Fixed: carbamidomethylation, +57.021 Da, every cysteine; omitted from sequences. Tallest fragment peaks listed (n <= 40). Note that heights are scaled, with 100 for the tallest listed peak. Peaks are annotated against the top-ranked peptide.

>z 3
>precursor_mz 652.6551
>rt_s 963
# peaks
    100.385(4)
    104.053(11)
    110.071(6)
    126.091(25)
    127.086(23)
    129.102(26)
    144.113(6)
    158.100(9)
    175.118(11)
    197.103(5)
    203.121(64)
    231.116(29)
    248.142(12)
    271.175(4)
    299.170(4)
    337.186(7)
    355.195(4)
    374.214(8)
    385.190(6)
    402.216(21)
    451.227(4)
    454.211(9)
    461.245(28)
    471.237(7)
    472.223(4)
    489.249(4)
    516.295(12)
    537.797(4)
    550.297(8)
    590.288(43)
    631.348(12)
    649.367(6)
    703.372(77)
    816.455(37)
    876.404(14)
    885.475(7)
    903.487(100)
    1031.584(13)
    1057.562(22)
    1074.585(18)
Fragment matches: 110.07 Imm-H | 126.09 Imm-K(ac)-NH3 | 175.12 y1 | 451.23 b4 | 550.30 b5 | 631.35 b6-H2O | 649.37 b6 | 876.40 y8
Top hit: HIEAVVCTK[+42.0106]GDAELTDR [0.75]
Precursor neutral mass: 1954.943 Da

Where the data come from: The sample was taken from Streptomyces coelicolor. The study maps lysine acetylation and succinylation in Streptomyces coelicolor and tests how deleting the sirtuin-type deacylases CobB1 and CobB2 changes them. Wild type was profiled for the acetylome, and wild type, ∆SccobB1 and ∆SccobB2 were quantified in three biological replicates after antibody enrichment of acetylated or succinylated peptides. Sample details: strain: M145; material: mycelium cells; medium: TSB with 50 mM glucose; time: log phase, 2 days. The peptides come from proteins digested with trypsin. Fragmentation: HCD; instrument: Q Exactive HF-X.